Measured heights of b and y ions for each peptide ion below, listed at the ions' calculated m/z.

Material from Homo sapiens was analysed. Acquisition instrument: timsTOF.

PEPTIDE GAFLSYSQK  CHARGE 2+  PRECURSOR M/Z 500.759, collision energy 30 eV
362.203 38 y3+
476.250 15 b5+
525.267 25 y4+
612.299 100 y5+
639.314 46 b6+
725.383 55 y6+
872.451 50 y7+

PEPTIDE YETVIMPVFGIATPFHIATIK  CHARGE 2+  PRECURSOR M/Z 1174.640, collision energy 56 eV
293.113 62 b2+
394.161 72 b3+
432.282 100 y4+
493.229 74 b4+
545.366 58 y5+
606.313 50 b5+
682.425 51 y6+
737.354 51 b6+
926.546 32 y8+
933.475 32 b8+
1027.594 37 y9+
1080.543 44 b9+
1098.631 43 y10+
1137.565 39 b10+
1250.649 48 b11+
1268.736 18 y12+
1415.805 50 y13+
1611.926 18 y15+

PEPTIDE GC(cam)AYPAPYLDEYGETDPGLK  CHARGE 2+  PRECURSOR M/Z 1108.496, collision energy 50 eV
218.059 15 b2+
289.096 40 b3+
414.271 30 y4+
452.160 75 b4+
529.298 40 y5+
549.213 12 b5+
620.250 24 b6+
880.366 27 b8+
979.473 56 y9+
993.450 20 b9+
1108.477 48 b10+
1108.516 100 y10+
1223.543 22 y11+
1336.627 26 y12+
1596.743 22 y14+